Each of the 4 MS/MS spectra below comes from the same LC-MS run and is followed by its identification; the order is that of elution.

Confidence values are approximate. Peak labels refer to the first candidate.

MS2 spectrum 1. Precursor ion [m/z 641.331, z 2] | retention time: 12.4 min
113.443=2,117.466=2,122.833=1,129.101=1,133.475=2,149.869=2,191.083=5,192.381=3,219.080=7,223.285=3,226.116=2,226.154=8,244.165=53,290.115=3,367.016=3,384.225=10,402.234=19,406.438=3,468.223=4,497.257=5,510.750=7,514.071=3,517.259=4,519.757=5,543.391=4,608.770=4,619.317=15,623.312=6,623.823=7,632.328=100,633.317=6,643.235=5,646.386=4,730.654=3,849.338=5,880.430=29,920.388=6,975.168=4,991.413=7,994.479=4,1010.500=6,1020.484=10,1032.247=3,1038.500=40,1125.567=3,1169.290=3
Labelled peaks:
129.101,y1-H2O
226.154,y2-H2O
244.165,y2
384.225,y4-H2O
402.234,y4
468.223,b4
510.750,b10-H2O^2
517.259,y5
519.757,b10^2
632.328,prec-H2O^2
880.430,b8
1010.500,a10
1020.484,b10-H2O
1038.500,b10
1125.567,y11
Peptide candidates: {"RSHSPSIDGTPK": "probable, 90%"}
Calculated monoisotopic mass: 1280.6473 Da
Observed mass: 1280.647 Da

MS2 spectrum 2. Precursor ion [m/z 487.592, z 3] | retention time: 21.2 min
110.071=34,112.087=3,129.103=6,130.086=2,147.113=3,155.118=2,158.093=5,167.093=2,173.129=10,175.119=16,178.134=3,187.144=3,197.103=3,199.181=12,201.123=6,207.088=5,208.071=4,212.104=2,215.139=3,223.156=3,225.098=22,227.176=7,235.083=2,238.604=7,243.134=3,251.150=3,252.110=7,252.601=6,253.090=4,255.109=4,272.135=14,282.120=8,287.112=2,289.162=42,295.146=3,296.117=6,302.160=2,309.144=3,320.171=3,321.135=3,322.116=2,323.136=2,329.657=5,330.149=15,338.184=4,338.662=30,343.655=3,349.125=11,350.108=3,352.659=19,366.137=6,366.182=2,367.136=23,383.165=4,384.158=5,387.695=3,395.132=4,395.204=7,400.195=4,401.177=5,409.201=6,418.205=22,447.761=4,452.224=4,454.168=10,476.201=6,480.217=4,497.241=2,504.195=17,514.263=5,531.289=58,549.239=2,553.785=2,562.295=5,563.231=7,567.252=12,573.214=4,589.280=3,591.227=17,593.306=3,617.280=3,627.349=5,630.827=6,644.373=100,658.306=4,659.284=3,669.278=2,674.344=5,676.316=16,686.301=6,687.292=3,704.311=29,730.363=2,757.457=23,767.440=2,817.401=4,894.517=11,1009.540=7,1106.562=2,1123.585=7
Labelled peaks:
110.071,immonium H
112.087,immonium R-NH3
158.093,y1-NH3
173.129,a2
175.119,y1
197.103,internal SH-CO
199.181,internal IL-CO
201.123,b2
207.088,internal SH-H2O
215.139,internal IE-CO
223.156,internal HI-CO
225.098,internal SH
227.176,internal IL
243.134,internal IE
251.150,internal HI
252.110,internal HN
272.135,y2-NH3
289.162,y2
320.171,b3-H2O
338.184,b3
343.655,b6-H2O^2
352.659,b6^2
367.136,internal HND
400.195,y3-H2O
401.177,y3-NH3
409.201,b7^2
418.205,y3
447.761,y7^2
452.224,b4
454.168,internal SHND
480.217,internal NDHI
504.195,internal HNDH
514.263,y4-NH3
531.289,y4
549.239,b5-H2O
553.785,y9-NH3^2
562.295,y9^2
567.252,b5
627.349,y5-NH3
630.827,y10^2
644.373,y5
674.344,y11^2
676.316,a6
686.301,b6-H2O
704.311,b6
757.457,y6
817.401,b7
894.517,y7
1009.540,y8
1106.562,y9-NH3
1123.585,y9
Peptide candidates: {"LSHNDHILIENR": "confident, 99%"}
Calculated monoisotopic mass: 1459.7532 Da
Observed mass: 1459.754 Da

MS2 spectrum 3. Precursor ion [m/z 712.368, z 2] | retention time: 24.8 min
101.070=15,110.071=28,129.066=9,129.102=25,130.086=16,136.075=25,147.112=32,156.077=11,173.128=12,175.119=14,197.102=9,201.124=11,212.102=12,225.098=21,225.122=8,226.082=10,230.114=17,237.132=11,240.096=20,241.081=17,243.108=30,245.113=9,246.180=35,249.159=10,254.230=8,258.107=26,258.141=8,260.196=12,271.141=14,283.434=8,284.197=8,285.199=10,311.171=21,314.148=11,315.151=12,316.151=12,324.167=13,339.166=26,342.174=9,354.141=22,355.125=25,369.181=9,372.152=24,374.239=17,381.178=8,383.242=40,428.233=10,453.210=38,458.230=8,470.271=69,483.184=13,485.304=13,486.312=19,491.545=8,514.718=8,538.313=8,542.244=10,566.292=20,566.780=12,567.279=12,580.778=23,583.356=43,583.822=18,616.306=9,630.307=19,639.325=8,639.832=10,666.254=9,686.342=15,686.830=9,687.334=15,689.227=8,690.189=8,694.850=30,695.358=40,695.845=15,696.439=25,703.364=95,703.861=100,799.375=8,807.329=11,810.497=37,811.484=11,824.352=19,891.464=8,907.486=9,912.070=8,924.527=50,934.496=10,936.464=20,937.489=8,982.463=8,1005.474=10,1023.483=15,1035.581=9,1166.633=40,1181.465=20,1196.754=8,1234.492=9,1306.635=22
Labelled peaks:
101.070,a1
110.071,immonium H
129.102,y1-H2O
130.086,y1-NH3
147.112,y1
173.128,internal LS-CO
197.102,internal SH-CO
201.124,internal LS
225.098,internal SH
230.114,a2
240.096,b2-H2O
241.081,b2-NH3
243.108,internal NQ
246.180,y2
258.107,b2
324.167,internal SHV
354.141,b3-H2O
355.125,b3-NH3
372.152,b3
383.242,y3
470.271,y4
483.184,b4-NH3
580.778,b10-H2O^2
583.356,y5
583.822,y10^2
630.307,b11-H2O^2
639.325,b11^2
639.832,y11-NH3^2
696.439,y6
703.364,prec-H2O^2
703.861,prec-NH3^2
810.497,y7
824.352,b7-NH3
907.486,y8-NH3
924.527,y8
936.464,b8-H2O
1023.483,b9-H2O
1166.633,y10
Peptide candidates: {"QENQNNLLSHVK": "confident, 99%"}
Calculated monoisotopic mass: 1422.7215 Da
Observed mass: 1422.721 Da

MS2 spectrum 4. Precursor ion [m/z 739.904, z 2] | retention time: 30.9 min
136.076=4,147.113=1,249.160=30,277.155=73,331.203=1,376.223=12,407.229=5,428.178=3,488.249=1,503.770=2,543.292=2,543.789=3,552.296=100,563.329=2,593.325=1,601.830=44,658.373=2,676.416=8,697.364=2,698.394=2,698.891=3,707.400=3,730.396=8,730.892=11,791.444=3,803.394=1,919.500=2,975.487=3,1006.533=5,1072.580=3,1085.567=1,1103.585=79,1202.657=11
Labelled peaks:
136.076,immonium Y
147.113,y1
249.160,a2
277.155,b2
376.223,b3
407.229,y3
428.178,internal PSQD
503.770,y8^2
543.292,y9-H2O^2
543.789,y9-H2O^2 iso1
552.296,y9^2
563.329,y4
601.830,y10^2
658.373,y11^2
676.416,y5
697.364,internal PSQDLR
791.444,y6
803.394,b7
919.500,y7
1006.533,y8
1072.580,b9
1085.567,y9-H2O
1103.585,y9
1202.657,y10
Peptide candidates: {"YIVPSQDLRPYK": "confident, 99%"}
Calculated monoisotopic mass: 1477.7929 Da
Observed mass: 1477.793 Da

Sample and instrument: Sample conditions: run type: standard. For these spectra the fragmentation method was HCD. Origin: chemical peptide synthesis.